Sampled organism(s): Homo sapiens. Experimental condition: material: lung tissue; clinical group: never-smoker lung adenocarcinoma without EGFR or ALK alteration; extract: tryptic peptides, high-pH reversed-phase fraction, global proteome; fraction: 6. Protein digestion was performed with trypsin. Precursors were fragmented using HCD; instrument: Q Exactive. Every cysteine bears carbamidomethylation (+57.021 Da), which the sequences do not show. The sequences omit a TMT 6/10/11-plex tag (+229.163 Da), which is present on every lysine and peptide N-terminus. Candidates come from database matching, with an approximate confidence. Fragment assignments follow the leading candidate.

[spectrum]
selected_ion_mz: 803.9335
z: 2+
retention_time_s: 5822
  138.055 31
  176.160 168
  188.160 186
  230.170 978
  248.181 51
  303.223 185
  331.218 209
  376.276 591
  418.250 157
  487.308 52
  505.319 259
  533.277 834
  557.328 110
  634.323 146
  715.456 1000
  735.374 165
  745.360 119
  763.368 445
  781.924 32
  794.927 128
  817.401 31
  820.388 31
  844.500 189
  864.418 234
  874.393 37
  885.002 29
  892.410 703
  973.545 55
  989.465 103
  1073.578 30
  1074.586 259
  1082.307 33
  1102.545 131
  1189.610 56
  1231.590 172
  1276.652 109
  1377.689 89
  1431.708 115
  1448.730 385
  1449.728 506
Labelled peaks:
y1 +K: 376.28
y2 +E: 505.32
y4 +PI: 715.46
y5 +E: 844.50
y6 +E: 973.55
y7 +T: 1074.59
y8 +D: 1189.61
y9 +S: 1276.65
b1 +T: 331.22
b2 +S: 418.25
b3 +D: 533.28
b4 +T: 634.32
b5 +E: 763.37
b6 +E: 892.41
b7 +P: 989.47
b8 +I: 1102.55
b9 +E: 1231.59
y2-H2O: 487.31
b5-H2O: 745.36
b6-H2O: 874.39
a1: 303.22
a5: 735.37
a6: 864.42
parent-H2O^2: 794.93
cleaved tag: 230.17
Sequence: TSDTEEPIEK
Match probability: 99%
Lower-ranked matches: none found
PTMs: only the fixed ones
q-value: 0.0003
Species: Homo sapiens
Observed mass: 1605.852 Da
Order not shown by the fragments: none